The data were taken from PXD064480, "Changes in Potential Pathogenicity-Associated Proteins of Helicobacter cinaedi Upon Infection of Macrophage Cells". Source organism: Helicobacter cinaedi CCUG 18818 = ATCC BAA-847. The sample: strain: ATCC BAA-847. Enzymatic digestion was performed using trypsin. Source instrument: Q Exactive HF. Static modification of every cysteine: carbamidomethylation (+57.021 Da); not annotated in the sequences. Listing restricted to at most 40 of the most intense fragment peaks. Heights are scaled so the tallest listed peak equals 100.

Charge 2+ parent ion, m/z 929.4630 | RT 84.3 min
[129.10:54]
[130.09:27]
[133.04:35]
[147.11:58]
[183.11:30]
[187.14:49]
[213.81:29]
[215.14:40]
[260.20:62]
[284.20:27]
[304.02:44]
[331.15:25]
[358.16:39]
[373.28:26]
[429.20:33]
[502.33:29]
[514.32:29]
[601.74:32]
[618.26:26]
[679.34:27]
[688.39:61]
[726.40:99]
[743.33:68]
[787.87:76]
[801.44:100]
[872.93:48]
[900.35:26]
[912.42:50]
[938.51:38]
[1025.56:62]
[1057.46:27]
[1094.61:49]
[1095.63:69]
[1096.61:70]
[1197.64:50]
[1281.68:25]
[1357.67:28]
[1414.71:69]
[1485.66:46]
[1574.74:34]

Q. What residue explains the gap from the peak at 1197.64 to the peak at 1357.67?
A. Measured gap 160.03 versus residue mass 160.03: a match to cysteine (C) with carbamidomethylation.

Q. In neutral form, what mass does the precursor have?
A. Using (m/z − 1.00728) × 2, the mass is 1856.911 Da.

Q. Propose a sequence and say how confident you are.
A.
* IGICGCTASHLGEEIIK 0.99

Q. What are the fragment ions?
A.
129.10	y_1-H2O
130.09	y_1-NH3
133.04	immonium C(cam)
147.11	y_1
260.20	y_2
284.20	b_3
331.15	int. GIC
373.28	y_3
429.20	int. LGEE
502.33	y_4
679.34	y_12++
688.39	y_6
743.33	b_14++
787.87	y_14++
872.93	y_16++
938.51	y_8
1025.56	y_9
1057.46	b_10
1096.61	y_10
1197.64	y_11
1357.67	y_12
1414.71	y_13
1485.66	b_14
1574.74	y_14

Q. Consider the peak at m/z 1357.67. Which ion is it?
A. That peak, m/z 1357.67, is y_12: the last 12 residues (CTASHLGEEIIK), charge 1+.

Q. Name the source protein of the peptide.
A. tRNA-2-methylthio-N(6)-dimethylallyladenosine synthase (miaB, A0AAI8MQ55), residues 74 to 90.

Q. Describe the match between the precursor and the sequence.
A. -0.5 ppm, based on a calculated m/z of 929.4635.